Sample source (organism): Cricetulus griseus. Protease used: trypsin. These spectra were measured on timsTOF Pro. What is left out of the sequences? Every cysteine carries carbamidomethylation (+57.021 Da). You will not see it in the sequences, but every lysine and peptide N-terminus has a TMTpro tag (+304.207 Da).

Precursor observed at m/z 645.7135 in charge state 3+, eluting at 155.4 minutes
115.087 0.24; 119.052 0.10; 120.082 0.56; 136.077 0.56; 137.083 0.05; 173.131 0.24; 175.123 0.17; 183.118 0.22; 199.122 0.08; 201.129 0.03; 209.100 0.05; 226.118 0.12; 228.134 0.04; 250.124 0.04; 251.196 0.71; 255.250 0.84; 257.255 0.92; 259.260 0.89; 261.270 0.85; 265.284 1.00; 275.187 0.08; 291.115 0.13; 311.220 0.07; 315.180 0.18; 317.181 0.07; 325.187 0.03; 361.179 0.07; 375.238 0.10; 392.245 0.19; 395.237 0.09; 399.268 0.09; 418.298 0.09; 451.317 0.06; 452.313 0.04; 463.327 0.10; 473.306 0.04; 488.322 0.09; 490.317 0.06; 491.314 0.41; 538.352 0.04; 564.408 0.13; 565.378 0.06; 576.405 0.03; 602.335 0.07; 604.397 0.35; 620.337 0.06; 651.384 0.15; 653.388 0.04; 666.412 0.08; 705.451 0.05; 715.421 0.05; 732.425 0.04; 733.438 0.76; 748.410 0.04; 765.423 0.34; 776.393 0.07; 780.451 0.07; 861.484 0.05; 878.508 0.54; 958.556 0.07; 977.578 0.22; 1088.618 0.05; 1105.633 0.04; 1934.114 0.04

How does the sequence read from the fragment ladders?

Precursor record: m/z 645.7135 | charge 3+ | neutral mass 1934.119 Da.

y series, reading in from the C-terminus, initial value water plus a proton (19.018):
y ion 375.238: +356.220 = a gap (residues unknown)
y ion 488.322: +113.084 = L/I
y ion 651.384: +163.062 = Y
y ion 765.423: +114.039 = N
y ion 878.508: +113.085 = L/I
y ion 977.578: +99.070 = V
y ion 1105.633: +128.055 = Q
Last y -> MH+ (whole peptide): 829.49 = a gap (residues unknown)

b-ion series, N-terminus onward, starting at 1.007 (a proton):
b1 392.245: +391.238 = S with the terminal +304.21
b2 491.314: +99.069 = V
b3 604.397: +113.083 = L/I
b4 733.438: +129.041 = E
b6 958.556: +225.118 = possibly P + Q (order not shown)

From b 733.438, y 1105.633 and the neutral mass: 97.06 = P

From these steps alone: SVLEPQVLNYL<356.220>. L is written for L/I.

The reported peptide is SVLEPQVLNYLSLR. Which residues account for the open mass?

SLR weighs 356.217, for the gap of 356.220.
Peptide mass: 1934.116 Da (calculated).

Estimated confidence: confident
Peak identities:
- immonium Y, 136.077
- PQV internal, 325.187
- y3, 375.238
- b1, 392.245
- b2-H2O, 473.306
- y4, 488.322
- b2, 491.314
- a3, 576.405
- b3, 604.397
- y5, 651.384
- b4-H2O, 715.421
- b4, 733.438
- y6, 765.423
- y7-NH3, 861.484
- y7, 878.508
- b6, 958.556
- y8, 977.578
- y9-NH3, 1088.618
- y9, 1105.633